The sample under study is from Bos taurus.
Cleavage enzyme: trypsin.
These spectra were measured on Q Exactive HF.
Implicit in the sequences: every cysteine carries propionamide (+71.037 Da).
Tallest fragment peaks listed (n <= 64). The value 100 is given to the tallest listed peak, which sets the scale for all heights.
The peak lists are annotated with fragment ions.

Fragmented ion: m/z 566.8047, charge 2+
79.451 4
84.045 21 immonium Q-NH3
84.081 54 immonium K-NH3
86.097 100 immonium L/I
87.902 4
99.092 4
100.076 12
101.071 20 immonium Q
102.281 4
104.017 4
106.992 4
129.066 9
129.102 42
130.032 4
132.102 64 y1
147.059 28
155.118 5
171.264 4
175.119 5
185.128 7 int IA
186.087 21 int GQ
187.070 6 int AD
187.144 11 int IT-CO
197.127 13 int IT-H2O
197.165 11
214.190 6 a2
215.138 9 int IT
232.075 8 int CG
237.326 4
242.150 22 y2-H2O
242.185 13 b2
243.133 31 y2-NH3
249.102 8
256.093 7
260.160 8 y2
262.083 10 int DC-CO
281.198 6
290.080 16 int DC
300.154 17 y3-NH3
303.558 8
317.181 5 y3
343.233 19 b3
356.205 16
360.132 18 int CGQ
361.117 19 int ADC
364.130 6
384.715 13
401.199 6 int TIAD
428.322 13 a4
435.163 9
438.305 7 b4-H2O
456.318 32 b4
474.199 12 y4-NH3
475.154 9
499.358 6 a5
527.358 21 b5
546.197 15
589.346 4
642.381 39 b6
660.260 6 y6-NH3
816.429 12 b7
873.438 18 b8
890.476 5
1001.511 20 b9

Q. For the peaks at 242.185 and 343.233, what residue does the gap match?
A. It works out to 101.048, which fits threonine (T) (residue mass 101.048).

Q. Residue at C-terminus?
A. Leucine or isoleucine, symbol L/I.

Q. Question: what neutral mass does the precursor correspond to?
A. It is 1131.595 Da, since (m/z − 1.00728) × 2 gives that value.

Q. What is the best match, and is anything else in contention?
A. KITIADCGQI (99%)

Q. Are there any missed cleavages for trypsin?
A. 1 in total, after K1.

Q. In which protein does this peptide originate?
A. Peptidyl-prolyl cis-trans isomerase A (PPIA, P62935), residues 155 to 164; the same sequence is also encoded elsewhere (other genes: 1).

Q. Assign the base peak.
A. You are looking at immonium L/I at m/z 86.097, which corresponds to the immonium ion of leucine or isoleucine.